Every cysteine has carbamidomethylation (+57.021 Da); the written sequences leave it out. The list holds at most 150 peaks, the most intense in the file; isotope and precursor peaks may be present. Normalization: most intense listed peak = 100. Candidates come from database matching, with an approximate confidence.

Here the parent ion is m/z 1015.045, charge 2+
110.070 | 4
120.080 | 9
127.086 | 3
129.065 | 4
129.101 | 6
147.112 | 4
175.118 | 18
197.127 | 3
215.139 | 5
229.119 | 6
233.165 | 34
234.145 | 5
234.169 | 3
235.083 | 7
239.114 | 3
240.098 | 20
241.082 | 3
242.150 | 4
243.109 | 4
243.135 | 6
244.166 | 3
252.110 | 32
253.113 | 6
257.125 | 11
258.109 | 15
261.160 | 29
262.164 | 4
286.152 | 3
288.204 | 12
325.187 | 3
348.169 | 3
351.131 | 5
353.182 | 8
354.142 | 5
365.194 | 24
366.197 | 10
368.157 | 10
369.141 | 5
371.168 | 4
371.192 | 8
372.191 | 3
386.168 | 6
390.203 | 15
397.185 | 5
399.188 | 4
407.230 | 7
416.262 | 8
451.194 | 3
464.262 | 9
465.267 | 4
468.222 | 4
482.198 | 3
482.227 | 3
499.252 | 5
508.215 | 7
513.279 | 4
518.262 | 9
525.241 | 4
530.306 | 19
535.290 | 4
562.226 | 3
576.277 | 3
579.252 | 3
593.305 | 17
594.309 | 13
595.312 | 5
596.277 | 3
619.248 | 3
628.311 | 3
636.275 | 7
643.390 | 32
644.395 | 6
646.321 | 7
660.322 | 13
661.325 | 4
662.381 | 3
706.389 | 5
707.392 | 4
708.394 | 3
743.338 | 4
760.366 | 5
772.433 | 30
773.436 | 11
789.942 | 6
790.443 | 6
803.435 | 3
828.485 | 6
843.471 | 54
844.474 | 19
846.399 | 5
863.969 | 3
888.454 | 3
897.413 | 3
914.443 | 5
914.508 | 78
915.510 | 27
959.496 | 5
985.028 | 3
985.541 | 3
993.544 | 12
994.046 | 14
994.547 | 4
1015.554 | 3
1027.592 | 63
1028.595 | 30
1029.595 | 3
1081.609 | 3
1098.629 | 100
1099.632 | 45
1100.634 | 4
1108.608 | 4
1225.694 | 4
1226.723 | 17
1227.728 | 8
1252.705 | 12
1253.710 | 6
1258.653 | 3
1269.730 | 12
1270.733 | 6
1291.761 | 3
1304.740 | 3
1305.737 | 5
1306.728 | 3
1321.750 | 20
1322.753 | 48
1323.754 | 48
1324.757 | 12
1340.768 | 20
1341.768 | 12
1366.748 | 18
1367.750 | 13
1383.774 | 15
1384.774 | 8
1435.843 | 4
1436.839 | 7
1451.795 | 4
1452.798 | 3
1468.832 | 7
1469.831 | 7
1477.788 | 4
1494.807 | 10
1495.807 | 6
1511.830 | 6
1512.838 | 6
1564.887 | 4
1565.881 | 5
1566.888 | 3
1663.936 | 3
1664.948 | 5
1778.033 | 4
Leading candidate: FLEQQNK(+43.01)ALAAELNQLR, very high
Cleavages seen: 15 of 16
From protein: Glial fibrillary acidic protein (GFAP, P14136)
Protein positions: 89-105
Organism: Homo sapiens
Marked peaks: 175.118: y1, 288.204: y2, 416.262: y3, 530.306: y4, 643.390: y5, 772.433: y6, 843.471: y7, 914.508: y8, 1027.592: y9, 1098.629: y10, 1269.730: y11, 1383.774: y12, 1511.830: y13, 261.160: b2, 390.203: b3, 518.262: b4, 646.321: b5, 760.366: b6, 513.279: y4-NH3, 1081.609: y10-NH3, 1252.705: y11-NH3, 1366.748: y12-NH3, 1494.807: y13-NH3, 372.191: b3-H2O, 628.311: b5-H2O, 743.338: b6-NH3, 914.443: b7-NH3, 233.165: a2, 215.139: int LE-CO, 240.098: int EQ-H2O, 242.150: int QL, 243.109: int QN, 243.135: int LE, 257.125: int QQ, 258.109: int EQ, 286.152: int NK(+43.01), 353.182: int LEQ-H2O, 368.157: int EQQ-H2O, 371.168: int QQN, 371.192: int LEQ, 386.168: int EQQ, 499.252: int LEQQ, 120.080: imm. F, 234.169: a2 M+1, 262.164: b2 M+1, 644.395: y5 M+1, 773.436: y6 M+1, 844.474: y7 M+1, 915.510: y8 M+1, 1028.595: y9 M+1, 1029.595: y9 M+2, 1099.632: y10 M+1, 1100.634: y10 M+2, 1253.710: y11-NH3 M+1, 1270.733: y11 M+1, 1367.750: y12-NH3 M+1, 1384.774: y12 M+1, 1495.807: y13-NH3 M+1, 1512.838: y13 M+1

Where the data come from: organism=Homo sapiens. Conditions of this sample: clinical group: histologically normal; time: adult; material: spinal cord; extract: SDS-PAGE gel protein fractionation; method: gel fractionation, LTQ Orbitrap Elite; fraction: 15. Proteins were proteolysed with trypsin. Precursors were fragmented using HCD.